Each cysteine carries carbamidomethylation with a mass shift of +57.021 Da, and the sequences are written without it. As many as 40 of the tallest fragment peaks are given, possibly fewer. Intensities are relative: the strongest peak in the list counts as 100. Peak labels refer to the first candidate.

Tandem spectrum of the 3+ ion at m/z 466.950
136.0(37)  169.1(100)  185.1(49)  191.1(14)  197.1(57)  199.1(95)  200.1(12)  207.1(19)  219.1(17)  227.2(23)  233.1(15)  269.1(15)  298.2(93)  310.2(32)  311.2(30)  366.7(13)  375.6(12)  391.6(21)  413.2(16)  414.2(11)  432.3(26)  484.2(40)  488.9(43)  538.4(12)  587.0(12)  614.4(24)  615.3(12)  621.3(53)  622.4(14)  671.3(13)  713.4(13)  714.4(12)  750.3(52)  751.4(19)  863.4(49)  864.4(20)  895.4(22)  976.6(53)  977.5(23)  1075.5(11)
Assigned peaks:
185.1	y1
199.1	a2
227.2	b2
366.7	y6-18^2
375.6	y6^2
391.6	y10^3
432.3	y7^2
484.2	y4
488.9	y8^2
538.4	y9^2
587.0	y10^2
621.3	y5
622.4	y5+i
750.3	y6
751.4	y6+i
863.4	y7
864.4	y7+i
976.6	y8
977.5	y8+i
1075.5	y9
Rank 1: IIPVLLEHGLER(+10.01) 0.99
Formula: C58[13C]6H109N13[15N]4O17 | Share of listed intensity explained: 53% | Cleavages seen: 8 of 11 | Measured neutral mass: 1397.828 Da

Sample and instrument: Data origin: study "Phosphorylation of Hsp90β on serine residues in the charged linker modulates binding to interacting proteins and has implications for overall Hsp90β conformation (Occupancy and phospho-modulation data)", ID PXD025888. The sample was taken from Homo sapiens. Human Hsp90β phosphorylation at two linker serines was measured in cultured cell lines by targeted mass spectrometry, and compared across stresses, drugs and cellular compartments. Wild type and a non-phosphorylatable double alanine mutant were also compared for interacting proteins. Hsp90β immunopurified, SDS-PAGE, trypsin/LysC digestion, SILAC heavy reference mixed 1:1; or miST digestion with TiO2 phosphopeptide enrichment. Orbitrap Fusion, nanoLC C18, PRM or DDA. Spectrometer: Orbitrap Fusion. Fragment masses are of low resolution, good to about 0.5 m/z.